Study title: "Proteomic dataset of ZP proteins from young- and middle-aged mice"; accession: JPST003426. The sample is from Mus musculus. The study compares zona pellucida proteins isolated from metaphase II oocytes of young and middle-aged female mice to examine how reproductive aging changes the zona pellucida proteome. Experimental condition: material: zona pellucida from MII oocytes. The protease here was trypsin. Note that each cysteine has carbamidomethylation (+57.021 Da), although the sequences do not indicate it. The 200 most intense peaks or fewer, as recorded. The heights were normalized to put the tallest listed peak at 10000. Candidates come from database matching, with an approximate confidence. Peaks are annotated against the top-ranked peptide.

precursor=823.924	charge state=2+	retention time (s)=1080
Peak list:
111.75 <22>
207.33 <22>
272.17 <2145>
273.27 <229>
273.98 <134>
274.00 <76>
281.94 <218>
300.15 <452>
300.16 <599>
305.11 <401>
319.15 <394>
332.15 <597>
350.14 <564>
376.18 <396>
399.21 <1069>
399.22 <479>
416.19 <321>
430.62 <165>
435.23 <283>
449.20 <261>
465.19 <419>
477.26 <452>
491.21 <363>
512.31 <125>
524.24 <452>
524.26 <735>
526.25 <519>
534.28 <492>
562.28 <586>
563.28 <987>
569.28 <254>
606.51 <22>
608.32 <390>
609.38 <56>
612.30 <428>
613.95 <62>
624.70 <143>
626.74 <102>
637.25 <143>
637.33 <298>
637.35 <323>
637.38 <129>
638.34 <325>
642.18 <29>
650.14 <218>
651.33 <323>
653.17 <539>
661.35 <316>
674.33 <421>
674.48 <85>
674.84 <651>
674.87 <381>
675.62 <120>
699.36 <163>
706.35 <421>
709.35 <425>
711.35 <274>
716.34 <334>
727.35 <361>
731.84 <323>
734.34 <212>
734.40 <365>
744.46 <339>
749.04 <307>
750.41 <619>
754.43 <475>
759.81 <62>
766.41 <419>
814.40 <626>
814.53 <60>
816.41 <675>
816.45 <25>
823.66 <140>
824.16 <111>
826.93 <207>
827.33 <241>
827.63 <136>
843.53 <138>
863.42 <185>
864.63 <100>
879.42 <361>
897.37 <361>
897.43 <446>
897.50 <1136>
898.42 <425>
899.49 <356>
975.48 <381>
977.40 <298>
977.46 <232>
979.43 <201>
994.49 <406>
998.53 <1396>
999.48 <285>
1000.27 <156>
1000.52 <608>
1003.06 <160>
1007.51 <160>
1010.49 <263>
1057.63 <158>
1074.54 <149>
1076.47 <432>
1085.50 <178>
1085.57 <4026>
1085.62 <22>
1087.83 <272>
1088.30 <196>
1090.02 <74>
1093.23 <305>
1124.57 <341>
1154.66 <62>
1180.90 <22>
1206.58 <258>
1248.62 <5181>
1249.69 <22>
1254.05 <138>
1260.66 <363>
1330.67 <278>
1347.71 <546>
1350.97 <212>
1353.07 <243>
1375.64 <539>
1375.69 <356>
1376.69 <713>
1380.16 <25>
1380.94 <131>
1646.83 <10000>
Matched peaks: y4 (524.26), y5 (637.35), y7 (897.50), y8 (998.53), y9 (1085.57), y10 (1248.62), y11 (1347.71), y13^2 (766.41), b3 (300.16), b4 (399.22), b5 (562.28), b8 (897.43), b11 (1260.66), b12 (1375.69), y9-18^2 (534.28), y11-17 (1330.67), b8-18 (879.42), a3 (272.17)
Possible sequences: {"DALVYSTFLLHDPR": "secure, 99%"}
Modifications: none
Formula: C76H115N19O22
Calculated monoisotopic mass: 1645.8464 Da
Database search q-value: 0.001
Observed mass: 1645.833 Da
Order not fixed by the main ion series: A2-L3, P13-R14